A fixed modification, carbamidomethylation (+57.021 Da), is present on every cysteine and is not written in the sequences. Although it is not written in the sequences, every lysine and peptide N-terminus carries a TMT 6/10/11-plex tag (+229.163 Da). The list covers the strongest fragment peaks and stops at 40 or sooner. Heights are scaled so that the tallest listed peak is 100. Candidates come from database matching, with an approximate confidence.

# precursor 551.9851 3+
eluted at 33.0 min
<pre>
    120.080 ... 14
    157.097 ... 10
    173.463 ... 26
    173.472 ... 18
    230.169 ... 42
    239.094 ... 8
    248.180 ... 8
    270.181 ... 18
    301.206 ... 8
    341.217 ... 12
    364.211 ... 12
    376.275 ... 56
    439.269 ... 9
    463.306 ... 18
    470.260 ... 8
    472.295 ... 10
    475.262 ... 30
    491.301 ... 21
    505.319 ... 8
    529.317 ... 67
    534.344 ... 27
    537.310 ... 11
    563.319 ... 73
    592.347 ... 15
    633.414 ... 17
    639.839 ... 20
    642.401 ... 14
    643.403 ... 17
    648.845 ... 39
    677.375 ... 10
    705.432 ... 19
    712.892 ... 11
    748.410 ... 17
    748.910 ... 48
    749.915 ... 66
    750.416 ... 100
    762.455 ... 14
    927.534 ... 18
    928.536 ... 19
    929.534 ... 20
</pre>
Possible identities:
1) AIDILGDLTDK with a sodium ion in place of a proton (+21.982 Da) (unlocalised), probability 0.90
Protein match: Malate dehydrogenase (CTHT_0070260, G0SHJ7)
Residues: 291-301
Protein's organism: Chaetomium thermophilum
Marked peaks:
<pre>
    120.080 ... 14 (?)
    157.097 ... 10 (?)
    173.463 ... 26 (?)
    173.472 ... 18 (?)
    230.169 ... 42 (intact tag)
    239.094 ... 8 (?)
    248.180 ... 8 (?)
    270.181 ... 18 (?)
    301.206 ... 8 (b1)
    341.217 ... 12 (?)
    364.211 ... 12 (?)
    376.275 ... 56 (y1)
    439.269 ... 9 (?)
    463.306 ... 18 (?)
    470.260 ... 8 (?)
    472.295 ... 10 (?)
    475.262 ... 30 (?)
    491.301 ... 21 (y2)
    505.319 ... 8 (?)
    529.317 ... 67 (b3)
    534.344 ... 27 (?)
    537.310 ... 11 (?)
    563.319 ... 73 (y8++)
    592.347 ... 15 (y3)
    633.414 ... 17 (?)
    639.839 ... 20 (?)
    642.401 ... 14 (b4)
    643.403 ... 17 (?)
    648.845 ... 39 (?)
    677.375 ... 10 (y10++)
    705.432 ... 19 (y4)
    712.892 ... 11 (?)
    748.410 ... 17 (?)
    748.910 ... 48 (?)
    749.915 ... 66 (?)
    750.416 ... 100 (?)
    762.455 ... 14 (?)
    927.534 ... 18 (?)
    928.536 ... 19 (?)
    929.534 ... 20 (?)
</pre>

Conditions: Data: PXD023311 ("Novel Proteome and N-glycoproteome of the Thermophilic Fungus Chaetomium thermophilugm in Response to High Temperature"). Origin (species): Thermochaetoides thermophila. Digested with trypsin. Fragmentation by HCD; spectra measured on Q Exactive Plus.